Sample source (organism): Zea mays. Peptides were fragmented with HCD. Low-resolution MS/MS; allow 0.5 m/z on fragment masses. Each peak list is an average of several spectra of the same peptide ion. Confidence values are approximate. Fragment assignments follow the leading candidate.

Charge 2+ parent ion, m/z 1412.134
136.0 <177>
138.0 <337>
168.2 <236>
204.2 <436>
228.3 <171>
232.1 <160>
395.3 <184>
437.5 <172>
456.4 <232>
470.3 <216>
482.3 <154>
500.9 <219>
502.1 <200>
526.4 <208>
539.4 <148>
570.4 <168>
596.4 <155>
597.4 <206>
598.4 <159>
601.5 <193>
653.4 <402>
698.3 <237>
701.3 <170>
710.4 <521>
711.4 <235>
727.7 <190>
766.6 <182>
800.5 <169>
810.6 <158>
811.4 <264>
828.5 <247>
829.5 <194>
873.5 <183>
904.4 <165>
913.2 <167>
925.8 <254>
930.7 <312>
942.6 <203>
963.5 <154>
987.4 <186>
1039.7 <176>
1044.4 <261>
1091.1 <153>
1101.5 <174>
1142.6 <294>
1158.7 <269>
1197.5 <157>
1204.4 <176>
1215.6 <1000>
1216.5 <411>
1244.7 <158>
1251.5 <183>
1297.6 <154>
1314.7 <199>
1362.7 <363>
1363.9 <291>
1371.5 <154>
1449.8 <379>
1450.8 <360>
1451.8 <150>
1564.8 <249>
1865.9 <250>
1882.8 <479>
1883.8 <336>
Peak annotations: y2 at 232.1 | y3 at 395.3 | y5 at 596.4 | y6 at 653.4 | y7 at 710.4 | y8 at 873.5 | y9 at 930.7 | y10 at 987.4 | y11 at 1044.4 | y12 at 1101.5 | y13 at 1158.7 | y14 at 1215.6 | y15 at 1362.7 | y16 at 1449.8 | y17 at 1564.8 | y21 at 1882.8 | b2 at 228.3 | b4 at 456.4 | b8 at 828.5 | b7-NH3 at 698.3 | b8-H2O at 810.6 | b8-NH3 at 811.4 | a8 at 800.5 | y21-NH3 or a21 at 1865.9 | immonium Y at 136.0 | y7 isotope at 711.4 | y14 isotope at 1216.5 | y15 isotope at 1363.9 | y16 isotope at 1450.8 | y21 isotope at 1883.8
Sequence: INVEGSDLLGGGFDSFGGGGGGYGGSNYGR, 99%
Bond coverage: 19 of 29
Order not fixed by the main ion series: I1-N2, V3-E4, G5-L8, G10-F13, S26-N27, G29-R30